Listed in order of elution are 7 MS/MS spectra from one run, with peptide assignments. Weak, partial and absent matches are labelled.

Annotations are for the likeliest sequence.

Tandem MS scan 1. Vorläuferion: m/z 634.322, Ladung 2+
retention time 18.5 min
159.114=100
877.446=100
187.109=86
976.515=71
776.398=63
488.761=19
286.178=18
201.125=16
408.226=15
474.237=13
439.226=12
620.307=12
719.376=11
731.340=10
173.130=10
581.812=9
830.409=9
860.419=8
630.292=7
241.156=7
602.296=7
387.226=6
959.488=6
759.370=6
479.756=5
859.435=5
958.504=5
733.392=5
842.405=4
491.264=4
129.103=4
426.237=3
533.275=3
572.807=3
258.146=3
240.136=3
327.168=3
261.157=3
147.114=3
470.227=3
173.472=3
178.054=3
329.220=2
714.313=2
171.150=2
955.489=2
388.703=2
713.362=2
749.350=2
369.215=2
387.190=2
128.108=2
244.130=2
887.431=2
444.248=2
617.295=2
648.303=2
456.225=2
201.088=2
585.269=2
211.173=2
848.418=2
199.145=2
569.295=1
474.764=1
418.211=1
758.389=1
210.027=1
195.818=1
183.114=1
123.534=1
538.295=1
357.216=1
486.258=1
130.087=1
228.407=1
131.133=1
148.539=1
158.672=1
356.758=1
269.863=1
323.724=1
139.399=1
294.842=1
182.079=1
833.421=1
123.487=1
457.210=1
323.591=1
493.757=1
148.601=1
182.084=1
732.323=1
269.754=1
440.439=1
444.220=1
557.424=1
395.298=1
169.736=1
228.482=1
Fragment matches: none made
Sequence: none found

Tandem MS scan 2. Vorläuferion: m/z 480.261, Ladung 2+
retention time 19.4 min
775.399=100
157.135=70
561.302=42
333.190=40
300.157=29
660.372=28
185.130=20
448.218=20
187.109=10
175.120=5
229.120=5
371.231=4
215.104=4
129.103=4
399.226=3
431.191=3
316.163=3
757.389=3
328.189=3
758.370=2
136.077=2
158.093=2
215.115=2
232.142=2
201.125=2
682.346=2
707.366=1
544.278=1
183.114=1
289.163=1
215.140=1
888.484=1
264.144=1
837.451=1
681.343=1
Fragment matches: a2 at 157.14 | y1-NH3 at 158.09 | y1 at 175.12 | b2 at 185.13 | DV-CO internal at 187.11 | ID-CO internal at 201.13 | DV internal at 215.10 | y2-NH3 at 215.12 | ID internal at 229.12 | y2 at 232.14 | b3 at 300.16 | y3-NH3 at 316.16 | IDV internal at 328.19 | y3 at 333.19 | a4 at 371.23 | b4 at 399.23 | y4-NH3 at 431.19 | y4 at 448.22 | y5-NH3 at 544.28 | y5 at 561.30 | y6 at 660.37 | y7-H2O at 757.39 | y7-NH3 at 758.37 | y7 at 775.40 | y8 at 888.48
Sequence: AIDVIDTGR (firm, 99%)

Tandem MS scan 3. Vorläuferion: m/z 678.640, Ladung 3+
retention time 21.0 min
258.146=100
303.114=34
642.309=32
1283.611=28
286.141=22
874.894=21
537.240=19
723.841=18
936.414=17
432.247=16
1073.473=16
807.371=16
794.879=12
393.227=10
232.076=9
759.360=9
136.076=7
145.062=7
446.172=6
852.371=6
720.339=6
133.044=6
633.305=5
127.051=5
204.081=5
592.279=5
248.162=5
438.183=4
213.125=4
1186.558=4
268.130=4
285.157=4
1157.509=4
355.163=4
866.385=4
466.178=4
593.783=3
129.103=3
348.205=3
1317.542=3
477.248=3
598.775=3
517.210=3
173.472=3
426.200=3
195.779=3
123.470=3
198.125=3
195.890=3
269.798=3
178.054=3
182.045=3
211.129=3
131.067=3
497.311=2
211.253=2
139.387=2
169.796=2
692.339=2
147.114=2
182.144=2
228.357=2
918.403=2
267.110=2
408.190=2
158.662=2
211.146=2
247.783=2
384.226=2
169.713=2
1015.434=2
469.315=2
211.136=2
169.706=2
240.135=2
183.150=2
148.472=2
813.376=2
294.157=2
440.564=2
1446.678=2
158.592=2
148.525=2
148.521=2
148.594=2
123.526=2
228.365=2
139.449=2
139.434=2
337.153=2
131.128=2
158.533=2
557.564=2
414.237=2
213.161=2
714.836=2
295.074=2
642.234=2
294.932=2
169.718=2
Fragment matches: y1-H2O at 129.10 | imm(C(cam)) at 133.04 | imm(Y) at 136.08 | a1 at 145.06 | y1 at 147.11 | PL-CO internal at 183.15 | C[Carbamidomethyl]A-CO internal at 204.08 | PL internal at 211.15 | C[Carbamidomethyl]A internal at 232.08 | y2 at 248.16 | a2 at 258.15 | HE internal at 267.11 | b2-H2O at 268.13 | b2 at 286.14 | C[Carbamidomethyl]AA internal at 303.11 | PLH internal at 348.21 | y4-H2O at 414.24 | y4 at 432.25 | b3 at 446.17 | C[Carbamidomethyl]AAY internal at 466.18 | PLHE internal at 477.25 | b4 at 517.21 | y10++ at 537.24 | y5 at 592.28 | y11++ at 593.78 | y12-H2O++ at 633.31 | y12++ at 642.31 | y13-H2O++ at 714.84 | y7 at 720.34 | y13++ at 723.84 | y14++ at 759.36 | y15++ at 794.88 | y8 at 807.37 | y16-NH3++ at 866.39 | y16++ at 874.89 | y9-H2O at 918.40 | y9 at 936.41 | y10 at 1073.47 | y11 at 1186.56 | y12 at 1283.61 | y13 at 1446.68
Sequence: [Carbamidomethyl]-DLC[Carbamidomethyl]AAYPLHESGAC[Carbamidomethyl]PSTK (tentative, 60%) or D[Carbamidomethyl]LC[Carbamidomethyl]AAYPLHESGAC[Carbamidomethyl]PSTK (speculative, 5%)
Same sequence; the site is what is uncertain.

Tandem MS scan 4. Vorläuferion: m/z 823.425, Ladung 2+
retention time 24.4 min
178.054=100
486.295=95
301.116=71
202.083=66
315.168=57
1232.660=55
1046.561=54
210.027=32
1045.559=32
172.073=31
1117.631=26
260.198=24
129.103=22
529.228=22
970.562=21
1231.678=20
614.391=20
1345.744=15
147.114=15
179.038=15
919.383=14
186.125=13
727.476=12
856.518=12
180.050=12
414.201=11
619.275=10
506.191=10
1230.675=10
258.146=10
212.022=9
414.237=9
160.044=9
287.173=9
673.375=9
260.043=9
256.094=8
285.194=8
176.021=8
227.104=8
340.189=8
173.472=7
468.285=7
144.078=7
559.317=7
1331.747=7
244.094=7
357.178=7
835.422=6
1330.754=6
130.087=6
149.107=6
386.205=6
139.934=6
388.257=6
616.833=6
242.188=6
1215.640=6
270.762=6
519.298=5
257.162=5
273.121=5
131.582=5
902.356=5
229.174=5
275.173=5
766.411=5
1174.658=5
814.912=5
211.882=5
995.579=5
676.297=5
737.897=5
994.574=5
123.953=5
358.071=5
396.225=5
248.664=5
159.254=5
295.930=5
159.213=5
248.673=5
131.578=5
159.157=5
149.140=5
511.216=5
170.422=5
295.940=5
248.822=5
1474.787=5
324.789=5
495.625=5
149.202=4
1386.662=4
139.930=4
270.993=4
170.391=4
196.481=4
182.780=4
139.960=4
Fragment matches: y1-H2O at 129.10 | y1-NH3 at 130.09 | a2 at 144.08 | y1 at 147.11 | b2 at 172.07 | PE internal at 227.10 | y2-H2O at 242.19 | NE internal at 244.09 | y2 at 260.20 | a3 at 273.12 | b3 at 301.12 | PEI internal at 340.19 | NEL internal at 357.18 | a4 at 386.21 | b4 at 414.20 | y4-H2O at 468.29 | y4 at 486.30 | DFNE internal at 506.19 | b5-H2O at 511.22 | b5 at 529.23 | y9++ at 559.32 | y5 at 614.39 | y10++ at 616.83 | y11++ at 673.38 | b6 at 676.30 | y6 at 727.48 | y12++ at 737.90 | y13++ at 766.41 | p-NH3++ at 814.91 | y7 at 856.52 | b8-NH3 at 902.36 | b8 at 919.38 | y8 at 970.56 | y9 at 1117.63 | y10-NH3 at 1215.64 | y10 at 1232.66 | y11 at 1345.74 | b12 at 1386.66 | y12 at 1474.79
Sequence: [Carbamidomethyl]-GGEIDFNELKPEIK (fair, 80%)

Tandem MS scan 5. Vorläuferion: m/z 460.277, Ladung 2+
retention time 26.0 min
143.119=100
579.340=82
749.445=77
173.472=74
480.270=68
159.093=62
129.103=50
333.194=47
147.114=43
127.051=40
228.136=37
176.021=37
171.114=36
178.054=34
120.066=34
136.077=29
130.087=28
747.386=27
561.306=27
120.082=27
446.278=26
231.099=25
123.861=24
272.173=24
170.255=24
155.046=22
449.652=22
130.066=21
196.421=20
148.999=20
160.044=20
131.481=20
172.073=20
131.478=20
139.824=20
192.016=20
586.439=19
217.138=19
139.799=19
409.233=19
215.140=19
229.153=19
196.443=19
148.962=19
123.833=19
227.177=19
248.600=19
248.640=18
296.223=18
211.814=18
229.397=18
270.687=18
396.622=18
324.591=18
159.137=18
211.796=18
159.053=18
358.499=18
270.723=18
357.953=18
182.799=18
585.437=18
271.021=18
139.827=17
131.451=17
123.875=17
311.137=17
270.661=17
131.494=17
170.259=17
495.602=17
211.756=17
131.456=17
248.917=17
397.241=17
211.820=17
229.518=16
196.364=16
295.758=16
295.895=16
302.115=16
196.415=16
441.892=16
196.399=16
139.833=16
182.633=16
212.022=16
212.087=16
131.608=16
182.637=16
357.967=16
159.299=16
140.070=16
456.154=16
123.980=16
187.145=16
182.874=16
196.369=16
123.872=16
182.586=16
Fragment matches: a2 at 143.12 | b2 at 171.11 | b3 at 228.14 | y2 at 272.17 | y3 at 409.23 | y4 at 480.27 | y5 at 579.34 | y7 at 749.45
Sequence: GLGLVAHPR (firm, 99%)

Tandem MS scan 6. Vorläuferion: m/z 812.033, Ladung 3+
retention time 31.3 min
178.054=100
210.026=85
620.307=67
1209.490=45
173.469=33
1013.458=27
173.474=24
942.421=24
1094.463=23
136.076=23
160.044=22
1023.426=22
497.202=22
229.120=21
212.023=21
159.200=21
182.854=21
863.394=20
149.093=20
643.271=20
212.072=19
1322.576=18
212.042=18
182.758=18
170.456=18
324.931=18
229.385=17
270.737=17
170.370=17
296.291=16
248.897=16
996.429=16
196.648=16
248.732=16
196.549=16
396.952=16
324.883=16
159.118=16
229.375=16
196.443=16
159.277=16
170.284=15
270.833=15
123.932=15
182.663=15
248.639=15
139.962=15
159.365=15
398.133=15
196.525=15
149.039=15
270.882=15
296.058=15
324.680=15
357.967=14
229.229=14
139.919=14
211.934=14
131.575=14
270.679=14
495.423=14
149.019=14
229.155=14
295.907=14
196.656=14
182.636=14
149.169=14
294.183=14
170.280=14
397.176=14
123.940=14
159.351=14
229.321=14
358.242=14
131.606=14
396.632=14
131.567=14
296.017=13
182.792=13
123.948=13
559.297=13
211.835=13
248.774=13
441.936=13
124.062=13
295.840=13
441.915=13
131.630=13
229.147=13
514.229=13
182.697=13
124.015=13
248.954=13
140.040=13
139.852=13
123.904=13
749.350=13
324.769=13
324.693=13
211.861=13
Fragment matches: y2 at 294.18 | b6 at 514.23 | y5 at 620.31 | b7 at 643.27 | y6 at 749.35 | y7 at 863.39 | b10 at 942.42 | b11 at 1013.46 | y8 at 1023.43 | y9 at 1094.46 | y10 at 1209.49 | y11 at 1322.58
Sequence: [Carbamidomethyl]-GGDGAVELADAVIDAC[Carbamidomethyl]NEPNDFK (tentative, 50%) or GGD[Carbamidomethyl]GAVELADAVIDAC[Carbamidomethyl]NEPNDFK (speculative, 5%)
Same sequence; the site is what is uncertain.

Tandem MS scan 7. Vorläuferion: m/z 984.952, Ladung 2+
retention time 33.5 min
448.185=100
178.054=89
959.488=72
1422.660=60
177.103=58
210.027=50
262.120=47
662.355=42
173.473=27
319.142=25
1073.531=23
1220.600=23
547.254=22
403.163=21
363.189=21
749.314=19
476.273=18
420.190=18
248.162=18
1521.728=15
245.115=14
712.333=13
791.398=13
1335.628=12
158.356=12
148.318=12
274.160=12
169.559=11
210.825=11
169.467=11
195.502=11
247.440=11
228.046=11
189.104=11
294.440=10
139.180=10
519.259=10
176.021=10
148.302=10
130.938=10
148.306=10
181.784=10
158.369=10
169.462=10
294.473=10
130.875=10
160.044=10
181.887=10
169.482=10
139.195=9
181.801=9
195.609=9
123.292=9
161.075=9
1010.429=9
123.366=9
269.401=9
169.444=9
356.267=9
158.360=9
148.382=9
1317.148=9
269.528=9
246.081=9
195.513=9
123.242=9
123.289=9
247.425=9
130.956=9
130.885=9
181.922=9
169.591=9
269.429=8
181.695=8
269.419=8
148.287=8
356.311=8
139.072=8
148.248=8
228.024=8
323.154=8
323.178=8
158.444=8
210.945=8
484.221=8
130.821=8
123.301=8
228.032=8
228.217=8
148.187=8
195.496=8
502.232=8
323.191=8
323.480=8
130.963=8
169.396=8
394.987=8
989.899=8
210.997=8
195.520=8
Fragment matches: a1 at 177.10 | y2 at 248.16 | b2 at 262.12 | b3 at 319.14 | y3 at 363.19 | a4 at 420.19 | b4 at 448.19 | y4 at 476.27 | PAEW internal at 484.22 | a5 at 519.26 | b5 at 547.25 | y5 at 662.36 | PAEWLD internal at 712.33 | b7 at 749.31 | y6 at 791.40 | y8 at 959.49 | b9 at 1010.43 | y9 at 1073.53 | y10 at 1220.60 | y11 at 1335.63 | y12 at 1422.66 | y13 at 1521.73
Sequence: [Carbamidomethyl]-FGGEVSDFNPAEWLDTK (fair, 70%)

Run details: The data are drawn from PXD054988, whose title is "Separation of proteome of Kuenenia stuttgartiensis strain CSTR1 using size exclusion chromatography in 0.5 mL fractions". Taxon: Candidatus Kuenenia stuttgartensis. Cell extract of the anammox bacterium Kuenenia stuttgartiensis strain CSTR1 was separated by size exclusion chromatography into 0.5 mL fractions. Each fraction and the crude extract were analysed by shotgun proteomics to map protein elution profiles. Conditions of this sample: run type: fraction series; strain: CSTR1; material: cell extract; extract: size exclusion fraction F17 (0.5 mL); fraction: F17. Protein digestion was performed with trypsin. The fragmentation method was HCD, and the measurements were made on Orbitrap Fusion.